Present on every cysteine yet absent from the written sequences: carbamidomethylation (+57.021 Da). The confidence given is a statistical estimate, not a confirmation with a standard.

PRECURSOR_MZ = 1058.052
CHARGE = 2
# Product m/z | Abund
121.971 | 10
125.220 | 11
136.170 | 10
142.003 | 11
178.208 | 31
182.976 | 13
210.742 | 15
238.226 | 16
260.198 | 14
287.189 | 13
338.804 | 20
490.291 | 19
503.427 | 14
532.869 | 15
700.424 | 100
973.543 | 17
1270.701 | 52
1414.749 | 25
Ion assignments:
y2	260.198
y4	490.291
y6	700.424
y8	973.543
y11	1270.701
y13	1414.749
Plausible peptides:
- TPLGSASSGSPVTSWPITEIK (high)
Molecular formula: C94H151N23O32
Monoisotopic mass: 2114.0895 Da
Source protein: Uncharacterized protein LOC113495168 (LOC113495168, A0A7E5VMR9)
Residues: 1276-1296
Organism: Trichoplusia ni
Residues the ladder does not order: T1-S8, G9-S10, P11-T13, S14-W15, P16-I17, T18-E19, I20-K21

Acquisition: Organisms in this study: Spodoptera frugiperda and Trichoplusia ni. The sample: strain: High Five; material: cells; extract: tryptic peptides, high pH reversed-phase prefractionated; method: MaxQuant Andromeda peak list, HCD FTMS. Enzymatic digestion was performed using trypsin. The peak lists were processed by MaxQuant, which moves fragments of known charge to their 1+ m/z.